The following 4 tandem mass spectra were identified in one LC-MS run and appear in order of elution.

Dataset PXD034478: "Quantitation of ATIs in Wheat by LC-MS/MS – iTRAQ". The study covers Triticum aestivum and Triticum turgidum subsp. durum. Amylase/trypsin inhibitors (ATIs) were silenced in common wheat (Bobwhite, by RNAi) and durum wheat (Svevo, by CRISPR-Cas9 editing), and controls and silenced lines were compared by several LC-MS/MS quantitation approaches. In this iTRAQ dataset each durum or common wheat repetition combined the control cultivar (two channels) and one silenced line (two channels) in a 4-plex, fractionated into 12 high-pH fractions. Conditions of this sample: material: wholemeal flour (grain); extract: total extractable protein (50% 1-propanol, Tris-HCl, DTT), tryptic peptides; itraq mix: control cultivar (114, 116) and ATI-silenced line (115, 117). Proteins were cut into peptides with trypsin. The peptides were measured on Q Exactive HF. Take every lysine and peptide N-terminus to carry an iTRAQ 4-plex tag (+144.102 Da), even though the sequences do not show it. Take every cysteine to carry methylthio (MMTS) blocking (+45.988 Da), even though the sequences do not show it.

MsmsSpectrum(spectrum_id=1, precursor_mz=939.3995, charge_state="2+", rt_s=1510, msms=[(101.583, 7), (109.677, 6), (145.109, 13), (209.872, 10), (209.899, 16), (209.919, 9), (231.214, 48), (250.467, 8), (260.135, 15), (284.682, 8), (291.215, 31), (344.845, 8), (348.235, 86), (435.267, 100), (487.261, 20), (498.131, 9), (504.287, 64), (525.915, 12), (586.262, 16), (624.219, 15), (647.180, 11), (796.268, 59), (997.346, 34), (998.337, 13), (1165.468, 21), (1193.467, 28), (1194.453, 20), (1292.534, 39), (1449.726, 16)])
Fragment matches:
291.215  y1 +K
348.235  y2 +G
435.267  y3 +S
260.135  b1 +D
624.219  b4 +SCQ
796.268  b6 +GD
997.346  b9 +SGG
1193.467  b11 +PV
1292.534  b12 +V
1165.468  a11
145.109  tag ion
Leading candidate: DSCQGDSGGPVVCSGK isolated at M+2 (prob. 0.90)

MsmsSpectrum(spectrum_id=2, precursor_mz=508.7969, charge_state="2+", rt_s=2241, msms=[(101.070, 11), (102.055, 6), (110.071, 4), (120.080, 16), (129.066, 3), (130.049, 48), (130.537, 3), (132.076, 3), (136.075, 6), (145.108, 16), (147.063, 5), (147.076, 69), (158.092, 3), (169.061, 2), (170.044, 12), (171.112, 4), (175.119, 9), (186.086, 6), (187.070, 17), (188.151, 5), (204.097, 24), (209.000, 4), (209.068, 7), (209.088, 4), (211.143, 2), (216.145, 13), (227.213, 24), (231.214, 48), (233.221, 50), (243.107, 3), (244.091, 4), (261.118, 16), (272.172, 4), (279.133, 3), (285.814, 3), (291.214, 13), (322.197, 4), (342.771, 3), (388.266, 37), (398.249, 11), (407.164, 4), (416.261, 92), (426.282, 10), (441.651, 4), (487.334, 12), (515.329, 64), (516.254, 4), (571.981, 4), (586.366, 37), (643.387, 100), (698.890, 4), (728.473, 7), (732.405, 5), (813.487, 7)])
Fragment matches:
147.076  y1 +Q
204.097  y2 +G
261.118  y3 +G
216.145  b1 +A
416.261  b3 +SI
515.329  b4 +V
586.366  b5 +A
643.387  b6 +G
813.487  b8 +IG
129.066  y1-H2O
130.049  y1-NH3
186.086  y2-H2O
187.070  y2-NH3
243.107  y3-H2O
244.091  y3-NH3
398.249  b3-H2O
188.151  a1
388.266  a3
487.334  a4
171.112  VA internal
101.070  immonium Q
145.108  tag ion
Leading candidate: ASIVAGIGGQ (prob. 0.99)

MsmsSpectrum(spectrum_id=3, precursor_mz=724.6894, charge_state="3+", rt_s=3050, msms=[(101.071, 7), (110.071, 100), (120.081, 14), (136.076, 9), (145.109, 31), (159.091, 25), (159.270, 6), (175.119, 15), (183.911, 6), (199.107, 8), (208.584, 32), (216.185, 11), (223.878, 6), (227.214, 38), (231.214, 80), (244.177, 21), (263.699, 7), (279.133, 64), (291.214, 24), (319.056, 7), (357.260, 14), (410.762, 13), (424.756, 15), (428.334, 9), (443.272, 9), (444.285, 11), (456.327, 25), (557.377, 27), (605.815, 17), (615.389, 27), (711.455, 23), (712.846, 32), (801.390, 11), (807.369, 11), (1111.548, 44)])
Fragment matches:
279.133  y2 +PY
244.177  b1 +V
357.260  b2 +L
456.327  b3 +V
557.377  b4 +T
711.455  b6 +PG
424.756  b7^2 +H
1111.548  b9 +CN
605.815  b10^2 +V
712.846  b12-H2O^2
216.185  a1
428.334  a3
199.107  TP internal
110.071  immonium H
136.076  immonium Y
145.109  tag ion
Leading candidate: VLVTPGHCNVMTVHNTPY (prob. 0.99)

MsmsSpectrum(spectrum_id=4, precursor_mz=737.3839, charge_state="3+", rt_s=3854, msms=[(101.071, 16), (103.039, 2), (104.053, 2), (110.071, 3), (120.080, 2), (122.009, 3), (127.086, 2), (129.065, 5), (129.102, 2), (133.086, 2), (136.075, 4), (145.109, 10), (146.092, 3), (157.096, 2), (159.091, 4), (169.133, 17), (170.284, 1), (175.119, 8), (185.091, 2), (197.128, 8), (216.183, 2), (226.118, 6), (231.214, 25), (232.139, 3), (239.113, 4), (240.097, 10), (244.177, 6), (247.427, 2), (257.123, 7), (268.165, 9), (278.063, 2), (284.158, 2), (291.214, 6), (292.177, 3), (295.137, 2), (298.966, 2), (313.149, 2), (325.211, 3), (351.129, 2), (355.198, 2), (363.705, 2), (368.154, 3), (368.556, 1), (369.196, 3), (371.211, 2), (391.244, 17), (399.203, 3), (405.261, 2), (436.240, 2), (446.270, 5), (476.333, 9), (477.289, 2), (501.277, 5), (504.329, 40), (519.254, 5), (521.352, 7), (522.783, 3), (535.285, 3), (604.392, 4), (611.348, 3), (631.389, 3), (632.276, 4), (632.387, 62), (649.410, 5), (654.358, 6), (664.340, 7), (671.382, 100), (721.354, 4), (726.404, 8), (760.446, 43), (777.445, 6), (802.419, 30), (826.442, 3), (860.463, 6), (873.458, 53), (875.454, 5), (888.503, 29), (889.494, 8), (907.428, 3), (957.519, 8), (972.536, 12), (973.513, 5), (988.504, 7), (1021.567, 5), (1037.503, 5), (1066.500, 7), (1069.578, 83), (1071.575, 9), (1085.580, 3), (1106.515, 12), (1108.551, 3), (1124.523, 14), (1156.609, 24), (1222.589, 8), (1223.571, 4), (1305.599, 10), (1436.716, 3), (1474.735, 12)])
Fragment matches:
175.119  y1 +R
446.270  y4 +SLA
671.382  y6 +PQ
802.419  y7 +M
873.458  y8 +A
972.536  y9 +V
1069.578  y10 +P
1156.609  y11 +S
1305.599  y12 +C
405.261  b2 +LF
654.358  y6-NH3
268.165  PVA internal
284.158  SPV internal
295.137  PQS-H2O internal
313.149  PQS internal
355.198  SPVA internal
399.203  PVAM internal
101.071  immonium Q
104.053  immonium M
120.080  immonium F
145.109  tag ion
Leading candidate: LFLQQQCSPVAMPQSLAR isolated at M+3 (prob. 0.99)